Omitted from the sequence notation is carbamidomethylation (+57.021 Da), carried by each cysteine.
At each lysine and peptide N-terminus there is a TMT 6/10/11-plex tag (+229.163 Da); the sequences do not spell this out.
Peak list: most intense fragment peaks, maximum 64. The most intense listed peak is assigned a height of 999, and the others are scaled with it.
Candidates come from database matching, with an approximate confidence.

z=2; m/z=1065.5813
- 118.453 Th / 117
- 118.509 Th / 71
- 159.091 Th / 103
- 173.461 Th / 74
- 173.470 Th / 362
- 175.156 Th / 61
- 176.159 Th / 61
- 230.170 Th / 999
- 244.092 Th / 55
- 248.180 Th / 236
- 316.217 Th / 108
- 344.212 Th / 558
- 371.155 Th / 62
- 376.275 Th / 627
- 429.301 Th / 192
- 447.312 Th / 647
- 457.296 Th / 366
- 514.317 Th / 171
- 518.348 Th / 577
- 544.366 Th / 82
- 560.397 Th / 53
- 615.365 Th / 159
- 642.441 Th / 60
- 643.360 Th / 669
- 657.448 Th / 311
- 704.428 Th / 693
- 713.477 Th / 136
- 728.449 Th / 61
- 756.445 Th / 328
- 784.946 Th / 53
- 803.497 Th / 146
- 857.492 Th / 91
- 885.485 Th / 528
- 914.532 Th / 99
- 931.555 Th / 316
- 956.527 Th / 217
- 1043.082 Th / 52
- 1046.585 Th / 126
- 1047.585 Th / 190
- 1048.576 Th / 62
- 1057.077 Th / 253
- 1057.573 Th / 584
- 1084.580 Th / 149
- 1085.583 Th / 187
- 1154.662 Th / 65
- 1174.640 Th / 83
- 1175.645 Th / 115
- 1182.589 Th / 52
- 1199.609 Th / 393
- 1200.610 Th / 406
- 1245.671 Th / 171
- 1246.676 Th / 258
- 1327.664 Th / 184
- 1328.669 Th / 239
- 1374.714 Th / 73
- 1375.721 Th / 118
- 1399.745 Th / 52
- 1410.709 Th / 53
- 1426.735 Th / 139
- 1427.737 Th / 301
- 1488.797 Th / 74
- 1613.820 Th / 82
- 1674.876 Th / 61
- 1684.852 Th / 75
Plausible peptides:
1. NLGELEAQDQVWAAK | high, 99%
Monoisotopic mass: 2129.1523 Da
Backbone bonds with an ion: 14 of 14
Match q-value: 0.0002
Source protein: Probable dipeptidyl-aminopeptidase B (CTHT_0021920, G0S3Y9)
Residues: 604-618
Organism: Chaetomium thermophilum
Measured neutral mass: 2129.148 Da
Ion assignments:
376.275: y1
447.312: y2
518.348: y3
704.428: y4
803.497: y5
931.555: y6
1046.585: y7
1174.640: y8
1245.671: y9
1374.714: y10
344.212: b1
457.296: b2
514.317: b3
643.360: b4
756.445: b5
885.485: b6
956.527: b7
1084.580: b8
1199.609: b9
1327.664: b10
1426.735: b11
914.532: y6-NH3
1182.589: b9-NH3
316.217: a1
429.301: a2
615.365: a4
728.449: a5
857.492: a6
1057.077: parent-NH3^2+
244.092: QD internal
159.091: imm W
230.170: cleaved tag
1057.573: parent-NH3^2+ iso1
1085.583: b8 iso1
1175.645: y8 iso1
1200.610: b9 iso1
1246.676: y9 iso1
1328.669: b10 iso1
1375.721: y10 iso1

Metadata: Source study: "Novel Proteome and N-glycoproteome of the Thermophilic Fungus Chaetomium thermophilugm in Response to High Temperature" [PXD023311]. Sample from Thermochaetoides thermophila. Sample conditions: strain: CGMCC 3.17990; material: mycelium; medium: CCM medium; time: 3 days growth; temperature: 30, 50 and 55 °C mixed in one TMT set; fraction: 14. Protein digestion was performed with trypsin. How were the spectra acquired? On Q Exactive Plus, using HCD.